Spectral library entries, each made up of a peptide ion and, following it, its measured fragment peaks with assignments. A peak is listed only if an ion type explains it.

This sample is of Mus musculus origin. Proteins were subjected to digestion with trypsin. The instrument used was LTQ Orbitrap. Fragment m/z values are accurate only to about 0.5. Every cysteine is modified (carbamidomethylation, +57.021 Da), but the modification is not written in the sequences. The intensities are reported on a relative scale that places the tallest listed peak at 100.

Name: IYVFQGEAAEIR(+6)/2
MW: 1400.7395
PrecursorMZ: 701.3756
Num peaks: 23
249.20 10 a2
277.20 26 b2
294.27 16 y2
376.09 15 b3 or y7++
423.27 21 y3
440.21 6 y8++
494.28 16 y4
563.32 18 y10++
565.38 21 y5
634.37 9 b5-NH3
651.31 17 b5
652.35 8 b5 M+1
692.50 30 precursor-H2O++
694.43 7 y6
751.36 78 y7
837.55 8 b7
879.50 49 y8
908.36 11 b8
979.47 19 b9
1026.53 100 y9
1108.63 21 b10
1125.68 52 y10
1221.47 15 b11
Match probability: 99%

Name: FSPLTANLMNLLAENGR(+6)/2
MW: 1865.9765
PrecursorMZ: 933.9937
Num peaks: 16
481.31 45 y4
552.26 70 y5
665.43 28 y6
666.60 10 y6 M+1
778.45 11 y7
817.31 100 y15++
892.56 45 y8
925.09 17 precursor-H2O++
1023.63 33 y9
1136.69 15 y10
1250.68 41 y11
1315.61 12 b12
1321.74 31 y12
1422.70 24 y13
1423.74 12 y13 M+1
1498.77 11 b14-NH3
Match probability: 99%

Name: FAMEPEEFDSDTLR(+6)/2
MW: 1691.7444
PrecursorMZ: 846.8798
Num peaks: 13
479.15 10 b4
597.48 4 y5
607.83 19 y10++
672.66 3 y11++
712.46 5 y6
737.88 9 y12++
834.33 4 b7
837.62 22 precursor-H2O++
859.53 5 y7
1096.40 4 b9
1117.67 5 y9
1214.55 100 y10
1343.69 8 y11
Match probability: 99%